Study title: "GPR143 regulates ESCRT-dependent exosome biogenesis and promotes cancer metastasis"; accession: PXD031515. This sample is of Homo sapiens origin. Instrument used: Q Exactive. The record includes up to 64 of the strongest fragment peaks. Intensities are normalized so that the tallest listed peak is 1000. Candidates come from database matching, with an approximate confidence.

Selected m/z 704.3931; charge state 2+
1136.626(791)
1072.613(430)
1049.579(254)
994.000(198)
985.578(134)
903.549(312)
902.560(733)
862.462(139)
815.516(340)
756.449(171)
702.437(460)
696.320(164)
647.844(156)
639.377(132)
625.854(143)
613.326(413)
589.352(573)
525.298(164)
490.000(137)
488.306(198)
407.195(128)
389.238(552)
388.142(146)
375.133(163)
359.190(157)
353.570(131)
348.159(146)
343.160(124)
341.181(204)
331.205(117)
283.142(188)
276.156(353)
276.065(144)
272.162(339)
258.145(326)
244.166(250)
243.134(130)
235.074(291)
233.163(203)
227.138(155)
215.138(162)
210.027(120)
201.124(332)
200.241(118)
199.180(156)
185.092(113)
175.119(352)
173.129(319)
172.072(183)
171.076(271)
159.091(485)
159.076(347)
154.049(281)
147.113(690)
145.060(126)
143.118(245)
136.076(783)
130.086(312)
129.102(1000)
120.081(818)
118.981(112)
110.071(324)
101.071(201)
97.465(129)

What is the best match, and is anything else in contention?
TGISM(ox)SLLTVIEK, probability 99%

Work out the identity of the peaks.
| m/z | ion |
|---|---|
| 147.113 | y1 |
| 276.156 | y2 |
| 389.238 | y3 |
| 488.306 | y4 |
| 589.352 | y5 |
| 702.437 | y6 |
| 815.516 | y7 |
| 902.560 | y8 |
| 1049.579 | y9 |
| 525.298 | y9^2+ |
| 1136.626 | y10 |
| 159.076 | b2 |
| 272.162 | b3 |
| 359.190 | b4 |
| 129.102 | y1-H2O |
| 130.086 | y1-NH3 |
| 258.145 | y2-H2O |
| 985.578 | y9-CH4SO |
| 1072.613 | y10-CH4SO |
| 341.181 | b4-H2O |
| 244.166 | a3 |
| 348.159 | internal ISM(ox) |
| 903.549 | y8 M+1 |

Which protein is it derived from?
Zinc finger protein 507 (ZNF507, Q8TCN5), residues 581 to 593.

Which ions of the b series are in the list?
b2, b3 and b4.